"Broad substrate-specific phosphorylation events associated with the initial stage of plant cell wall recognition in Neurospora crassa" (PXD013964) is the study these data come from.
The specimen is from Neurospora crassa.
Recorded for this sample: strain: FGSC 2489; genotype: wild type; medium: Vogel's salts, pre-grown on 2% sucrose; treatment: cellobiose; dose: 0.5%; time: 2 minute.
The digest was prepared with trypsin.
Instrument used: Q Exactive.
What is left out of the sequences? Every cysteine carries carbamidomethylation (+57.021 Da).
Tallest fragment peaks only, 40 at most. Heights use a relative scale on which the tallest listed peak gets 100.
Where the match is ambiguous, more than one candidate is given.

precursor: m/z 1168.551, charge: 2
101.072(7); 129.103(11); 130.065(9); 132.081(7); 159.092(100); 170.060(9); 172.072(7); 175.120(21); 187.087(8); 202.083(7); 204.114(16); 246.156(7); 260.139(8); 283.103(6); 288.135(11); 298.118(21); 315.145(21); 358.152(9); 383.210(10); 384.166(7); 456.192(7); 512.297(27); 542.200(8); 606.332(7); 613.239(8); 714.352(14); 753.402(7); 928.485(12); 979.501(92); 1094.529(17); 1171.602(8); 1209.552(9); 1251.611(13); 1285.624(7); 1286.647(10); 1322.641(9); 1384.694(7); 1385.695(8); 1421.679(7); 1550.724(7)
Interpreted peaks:
mz,ion
159.092,Imm-W
172.072,GN internal
175.120,y1
202.083,b2
246.156,y2
358.152,NWG internal
542.200,b5-NH3
606.332,y5
613.239,b6-NH3
753.402,y6
979.501,y8
1094.529,y9
1209.552,y10
1322.641,y11
1550.724,y13
Ranking: {"SNWGNAGVEVLDDPEFNFVAR": 0.99}
Mods: none; Calculated monoisotopic mass: 2335.0869 Da; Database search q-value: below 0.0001; Source protein: STF2-like protein (NCU04314, Q7S7L2); Order not fixed by the main ion series: S1-N2, W3-V8, E9-V10, P14-E15, N17-V19